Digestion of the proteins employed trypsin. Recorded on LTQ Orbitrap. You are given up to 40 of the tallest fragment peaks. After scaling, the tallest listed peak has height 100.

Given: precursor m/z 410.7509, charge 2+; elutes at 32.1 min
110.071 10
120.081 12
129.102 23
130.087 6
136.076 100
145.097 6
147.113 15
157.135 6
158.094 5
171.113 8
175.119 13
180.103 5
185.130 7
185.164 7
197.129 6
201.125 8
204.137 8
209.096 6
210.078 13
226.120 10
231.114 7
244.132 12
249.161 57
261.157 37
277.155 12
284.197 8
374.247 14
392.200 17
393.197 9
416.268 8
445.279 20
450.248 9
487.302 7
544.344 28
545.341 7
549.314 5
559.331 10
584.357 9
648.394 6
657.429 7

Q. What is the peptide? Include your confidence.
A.
- YLVALNK - 0.99

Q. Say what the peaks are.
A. 147.113 -> y1+, 261.157 -> y2+, 374.247 -> y3+, 445.279 -> y4+, 544.344 -> y5+, 657.429 -> y6+, 277.155 -> b2+, 129.102 -> y1-H2O+, 130.087 -> y1-NH3+, 244.132 -> y2-NH3+, 249.161 -> a2+, 157.135 -> int. AL-CO, 171.113 -> int. VA, 185.130 -> int. AL, 284.197 -> int. LVA, 136.076 -> immonium Y

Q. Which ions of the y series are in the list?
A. y1, y2, y3, y4, y5 and y6.

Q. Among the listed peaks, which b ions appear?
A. b2.

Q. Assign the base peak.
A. The peak at m/z 136.076 belongs to immonium Y, i.e. the immonium ion of tyrosine.

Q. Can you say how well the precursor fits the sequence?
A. Expected m/z 410.7500; deviation +2.2 ppm.